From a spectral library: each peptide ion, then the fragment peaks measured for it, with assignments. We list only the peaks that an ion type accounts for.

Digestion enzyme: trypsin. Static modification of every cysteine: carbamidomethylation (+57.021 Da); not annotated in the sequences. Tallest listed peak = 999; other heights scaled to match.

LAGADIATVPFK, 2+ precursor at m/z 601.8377
[1202.670,355] = parent; [1089.595,269] = y11; [1018.553,597] = y10; [961.534,104] = y9; [890.495,456] = y8;
[775.469,344] = y7; [695.367,56] = b8-H2O; [662.382,857] = y6; [591.341,259] = y5; [545.298,64] = y11(2+);
[536.292,64] = y11-H2O(2+); [490.297,187] = y4; [428.209,299] = b5; [391.228,999] = y3; [315.128,55] = int AGAD;
[300.151,151] = int ADI; [294.182,161] = y2
Certainty: 0.99

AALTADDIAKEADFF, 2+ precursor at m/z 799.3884
[1285.617,999] = b13; [1170.605,127] = b12; [1170.547,91] = y10; [1055.501,138] = y9; [940.483,199] = y8;
[842.419,363] = b9; [827.390,640] = y7; [790.380,450] = parent-H2O(2+); [756.352,484] = y6; [753.374,344] = b8-H2O;
[716.851,106] = b14(2+); [634.308,130] = b13-H2O(2+); [543.268,160] = b6; [525.259,230] = b6-H2O; [428.242,208] = b5;
[410.234,300] = b5-H2O; [403.143,126] = int TADD; [357.219,138] = b4; [339.197,144] = b4-H2O; [313.150,515] = y2
Certainty: 0.99